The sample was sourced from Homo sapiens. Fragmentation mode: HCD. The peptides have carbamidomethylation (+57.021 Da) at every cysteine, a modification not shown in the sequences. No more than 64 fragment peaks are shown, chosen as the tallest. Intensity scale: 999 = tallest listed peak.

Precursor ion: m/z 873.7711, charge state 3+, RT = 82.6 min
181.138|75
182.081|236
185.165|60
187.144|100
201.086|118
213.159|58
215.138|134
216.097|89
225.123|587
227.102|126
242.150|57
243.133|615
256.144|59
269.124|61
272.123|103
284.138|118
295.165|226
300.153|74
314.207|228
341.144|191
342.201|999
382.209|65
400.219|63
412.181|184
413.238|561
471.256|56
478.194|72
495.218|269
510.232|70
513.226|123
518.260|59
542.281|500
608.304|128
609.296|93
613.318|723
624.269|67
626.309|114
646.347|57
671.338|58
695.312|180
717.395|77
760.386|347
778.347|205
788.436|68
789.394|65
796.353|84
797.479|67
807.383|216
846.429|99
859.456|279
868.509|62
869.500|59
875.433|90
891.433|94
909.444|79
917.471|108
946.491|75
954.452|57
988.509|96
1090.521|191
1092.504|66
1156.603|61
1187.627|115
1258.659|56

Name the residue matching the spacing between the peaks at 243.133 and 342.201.
Delta = 99.068; match: valine (V) (residue mass 99.068).

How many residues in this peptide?
24 residues long.

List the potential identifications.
{"[Acetyl]-SLVAEAFVSQIAAAEPWPENATLY": "high"}

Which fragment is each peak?
182.081 -> y1+, 295.165 -> y2+, 807.383 -> y7+, 1090.521 -> y9+, 243.133 -> b2+, 342.201 -> b3+, 413.238 -> b4+, 542.281 -> b5+, 613.318 -> b6+, 760.386 -> b7+, 859.456 -> b8+, 946.491 -> b9+, 1187.627 -> b11+, 1258.659 -> b12+, 225.123 -> b2-H2O+, 215.138 -> a2+, 314.207 -> a3+, 185.165 -> int LV-CO, 201.086 -> int AE, 213.159 -> int LV, 216.097 -> int SQ, 227.102 -> int EP, 242.150 -> int QI, 256.144 -> int PW-CO, 272.123 -> int AEA, 284.138 -> int PW, 300.153 -> int VAE, 341.144 -> int PEN, 400.219 -> int SQIA, 412.181 -> int PENA, 510.232 -> int EPWP, 513.226 -> int PENAT, 626.309 -> int PENATL, 695.312 -> int PWPENA

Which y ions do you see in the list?
y1, y2, y7 and y9.

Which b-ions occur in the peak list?
b2, b3, b4, b5, b6, b7, b8, b9, b11 and b12.

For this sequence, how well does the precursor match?
The error is +0.4 ppm relative to the theoretical m/z of 873.7708.

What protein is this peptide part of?
Metaxin-2 (MTX2, O75431), residues 2 to 25.